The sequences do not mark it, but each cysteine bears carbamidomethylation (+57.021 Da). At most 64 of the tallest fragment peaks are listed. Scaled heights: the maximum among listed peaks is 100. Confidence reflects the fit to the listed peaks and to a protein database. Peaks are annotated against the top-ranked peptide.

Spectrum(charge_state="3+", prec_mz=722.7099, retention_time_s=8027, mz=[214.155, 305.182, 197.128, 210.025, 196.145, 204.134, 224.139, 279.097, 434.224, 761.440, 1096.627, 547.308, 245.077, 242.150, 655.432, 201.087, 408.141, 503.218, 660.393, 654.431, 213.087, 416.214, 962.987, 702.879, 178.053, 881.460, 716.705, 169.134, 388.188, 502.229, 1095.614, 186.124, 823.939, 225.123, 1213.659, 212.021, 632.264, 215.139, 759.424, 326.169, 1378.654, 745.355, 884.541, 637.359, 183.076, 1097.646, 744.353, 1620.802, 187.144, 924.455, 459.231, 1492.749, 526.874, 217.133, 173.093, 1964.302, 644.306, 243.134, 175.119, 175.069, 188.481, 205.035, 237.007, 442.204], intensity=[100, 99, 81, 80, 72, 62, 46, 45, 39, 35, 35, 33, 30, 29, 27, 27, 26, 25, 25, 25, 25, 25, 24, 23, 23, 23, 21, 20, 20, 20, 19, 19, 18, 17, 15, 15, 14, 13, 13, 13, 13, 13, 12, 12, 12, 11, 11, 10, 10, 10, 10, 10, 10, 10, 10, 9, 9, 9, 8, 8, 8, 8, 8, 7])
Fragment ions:
  214.155 a2
  305.182 y3
  197.128 LT-H2O internal
  204.134 y2
  224.139 b2-H2O
  279.097 YD internal
  434.224 y4
  761.440 y7
  547.308 y5
  245.077 DE internal
  242.150 b2
  408.141 YDE internal
  503.218 b4-NH3
  660.393 y6
  416.214 y4-H2O
  962.987 y16++
  702.879 y12++
  881.460 y15++
  716.705 parent-H2O+++
  388.188 b3-NH3
  502.229 b4-H2O
  186.124 y2-H2O
  823.939 y14++
  225.123 b2-NH3
  215.139 LT internal
  759.424 y13++
  637.359 y11++
  744.353 b6-H2O
  187.144 LT-CO internal
  243.134 EL internal
Likeliest peptide: QLYDELMDRQLTLIETGK (confident, 99%)
Theoretical neutral mass: 2165.1038 Da
Mass error: +1.9 ppm
Share of listed intensity explained: 61%
Bond coverage: 12 of 17
Order not fixed by the main ion series: Q1-L2, D8-L11, G17-K18

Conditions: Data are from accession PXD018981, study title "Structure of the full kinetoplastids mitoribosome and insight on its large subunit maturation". The study's record names Leishmania tarentolae and Trypanosoma cruzi cruzi. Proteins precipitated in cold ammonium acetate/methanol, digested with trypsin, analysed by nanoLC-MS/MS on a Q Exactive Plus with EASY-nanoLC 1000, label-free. The digesting enzyme was trypsin.